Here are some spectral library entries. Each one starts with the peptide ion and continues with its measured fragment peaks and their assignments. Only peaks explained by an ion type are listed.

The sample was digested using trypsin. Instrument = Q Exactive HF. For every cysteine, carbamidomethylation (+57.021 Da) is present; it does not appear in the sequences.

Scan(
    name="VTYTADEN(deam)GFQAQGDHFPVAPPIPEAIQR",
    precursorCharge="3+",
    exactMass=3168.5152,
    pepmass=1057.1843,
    mz=[237.1237, 247.1081, 265.1188, 285.1346, 288.1188, 303.1775, 308.1973, 346.1771, 348.1551, 366.1654, 447.2261, 451.1802, 457.1847, 465.2372, 487.3001, 510.7970, 518.2621, 713.3960, 923.5427, 972.0074, 1003.5639, 1020.5854, 1027.5215, 1051.5099, 1091.6232, 1109.5800, 1138.0870, 1187.0911, 1190.6853, 1195.6018, 1251.1144, 1251.6216, 1260.1266, 1287.7458, 1317.6522, 1353.1566, 1403.6874, 1434.8219, 1571.8668, 1572.8690, 1743.8998],
    height=[17, 9, 17, 3, 4, 3, 3, 19, 9, 3, 7, 6, 4, 6, 9, 36, 3, 39, 15, 6, 4, 100, 4, 3, 24, 4, 15, 4, 4, 13, 4, 7, 9, 74, 13, 8, 6, 11, 5, 6, 5],
    ion=["int. TY-28", "int. TY-18", "int. TY", "int. HF", "int. TAD", "y2", "int. PPI", "b3-18", "int. TYT-18", "int. TYT", "b4-18", "int. YTAD", "int. GDHF", "b4", "y4", "y9^2", "b5-18", "y6", "y8", "y18^2", "y9-17", "y9", "y19-17^2", "parent-17^3", "y10", "y20^2", "y21^2", "y22-17^2", "y11", "y22^2", "y23-18^2", "y23-17^2", "y23^2", "y12", "y24^2", "y25^2", "y26^2", "y13", "y14", "y14 13C", "y16"]
)
Match confidence: 99%